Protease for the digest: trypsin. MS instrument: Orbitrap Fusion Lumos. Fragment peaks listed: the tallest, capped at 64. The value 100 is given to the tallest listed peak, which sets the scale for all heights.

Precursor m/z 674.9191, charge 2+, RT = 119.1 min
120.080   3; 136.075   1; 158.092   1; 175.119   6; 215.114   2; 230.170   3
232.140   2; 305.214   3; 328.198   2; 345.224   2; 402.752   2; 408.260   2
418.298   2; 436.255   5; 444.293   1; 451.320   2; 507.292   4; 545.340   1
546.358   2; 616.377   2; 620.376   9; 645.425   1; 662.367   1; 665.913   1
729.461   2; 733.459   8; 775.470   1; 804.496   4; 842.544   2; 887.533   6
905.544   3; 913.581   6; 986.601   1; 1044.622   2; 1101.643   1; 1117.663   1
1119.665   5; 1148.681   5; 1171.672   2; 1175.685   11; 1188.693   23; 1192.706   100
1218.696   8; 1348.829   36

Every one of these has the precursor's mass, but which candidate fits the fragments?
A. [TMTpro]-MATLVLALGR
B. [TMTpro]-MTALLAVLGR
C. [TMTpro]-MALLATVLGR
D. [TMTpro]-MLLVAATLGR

The answer is [TMTpro]-MALLATVLGR, option C. Matches (b and y ions) = 7 for A, 7 for B, 15 for C and 5 for D.

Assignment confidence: 99%
Explained peaks:
158.092  y1-NH3
175.119  y1
215.114  y2-NH3
232.140  y2
305.214  tag ion
328.198  y3-NH3
345.224  y3
408.260  a1
436.255  b1
444.293  y4
507.292  b2
545.340  y5
616.377  y6
620.376  b3
665.913  p-H2O²⁺
729.461  y7
733.459  b4
804.496  b5
842.544  y8
887.533  b6-H2O
905.544  b6
913.581  y9
986.601  b7-H2O
1348.829  p